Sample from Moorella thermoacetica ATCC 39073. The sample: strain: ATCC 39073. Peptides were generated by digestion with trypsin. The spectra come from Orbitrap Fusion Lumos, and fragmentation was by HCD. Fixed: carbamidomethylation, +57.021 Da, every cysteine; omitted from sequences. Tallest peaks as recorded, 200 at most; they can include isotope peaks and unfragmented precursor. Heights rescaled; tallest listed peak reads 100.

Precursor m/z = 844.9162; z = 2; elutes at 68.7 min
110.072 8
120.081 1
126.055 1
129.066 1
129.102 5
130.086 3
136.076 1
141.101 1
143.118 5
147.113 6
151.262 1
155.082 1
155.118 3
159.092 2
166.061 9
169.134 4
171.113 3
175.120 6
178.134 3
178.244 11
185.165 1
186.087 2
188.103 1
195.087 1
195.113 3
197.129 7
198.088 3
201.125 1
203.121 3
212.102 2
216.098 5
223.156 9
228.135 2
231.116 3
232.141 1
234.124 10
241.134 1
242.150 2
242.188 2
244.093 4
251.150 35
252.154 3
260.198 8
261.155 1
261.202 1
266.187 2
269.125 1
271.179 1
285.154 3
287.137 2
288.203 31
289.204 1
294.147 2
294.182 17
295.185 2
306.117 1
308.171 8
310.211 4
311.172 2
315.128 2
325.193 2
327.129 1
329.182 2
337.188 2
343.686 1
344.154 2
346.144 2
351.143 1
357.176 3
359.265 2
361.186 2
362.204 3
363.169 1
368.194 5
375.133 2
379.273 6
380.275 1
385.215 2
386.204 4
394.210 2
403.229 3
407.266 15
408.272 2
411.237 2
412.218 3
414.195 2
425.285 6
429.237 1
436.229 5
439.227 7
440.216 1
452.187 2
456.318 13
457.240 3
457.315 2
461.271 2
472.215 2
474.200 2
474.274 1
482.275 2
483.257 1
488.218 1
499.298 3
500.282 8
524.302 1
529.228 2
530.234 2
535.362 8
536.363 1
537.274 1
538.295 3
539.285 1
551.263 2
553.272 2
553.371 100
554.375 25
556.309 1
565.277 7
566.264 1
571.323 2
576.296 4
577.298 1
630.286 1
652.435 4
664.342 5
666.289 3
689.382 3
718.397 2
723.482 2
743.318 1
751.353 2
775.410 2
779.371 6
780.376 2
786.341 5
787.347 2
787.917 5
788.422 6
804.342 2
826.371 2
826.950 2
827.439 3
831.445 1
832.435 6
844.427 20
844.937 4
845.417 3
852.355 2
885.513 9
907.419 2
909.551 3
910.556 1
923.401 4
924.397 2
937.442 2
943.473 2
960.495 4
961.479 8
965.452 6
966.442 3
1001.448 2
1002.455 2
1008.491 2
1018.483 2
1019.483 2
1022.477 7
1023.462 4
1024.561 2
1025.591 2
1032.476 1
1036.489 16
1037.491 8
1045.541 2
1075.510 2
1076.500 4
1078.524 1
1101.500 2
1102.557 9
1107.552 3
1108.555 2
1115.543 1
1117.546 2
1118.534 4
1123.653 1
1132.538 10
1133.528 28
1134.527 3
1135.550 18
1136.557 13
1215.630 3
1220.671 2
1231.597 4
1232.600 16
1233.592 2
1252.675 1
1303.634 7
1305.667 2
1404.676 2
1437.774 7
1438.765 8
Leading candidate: VMDQLGCPVIDVTNK, high
PTMs: only the fixed ones; Molecular formula: C71H121N19O24S2; Theoretical neutral mass: 1687.8273 Da; Precursor error: -5.6 ppm; Intensity explained: 7%; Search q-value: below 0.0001; Order not shown by the fragments: V1-M2, P8-V9
Labelled peaks: 147.113: y1 | 261.155: y2 | 362.204: y3 | 461.271: y4 | 576.296: y5 | 689.382: y6 | 885.513: y8 | 1045.541: y9 | 1102.557: y10 | 1215.630: y11 | 231.116: b2 | 346.144: b3 | 474.200: b4 | 804.342: b7 | 129.102: y1-H2O | 130.086: y1-NH3 | 203.121: a2 | 577.298: y5+i
Likely also present: LHGQEVDWAVPPVIK, charge 2, m/z 844.46; its peaks: 251.150: b2 | 260.198: y2 | 308.171: b3 | 359.265: y3 | 436.229: b4 | 456.318: y4 | 553.371: y5 | 652.435: y6 | 664.342: b6 | 779.371: b7 | 909.551: y8 | 965.452: b8 | 1036.489: b9 | 1123.653: y10 | 1135.550: b10 | 1232.600: b11 | 1437.774: y13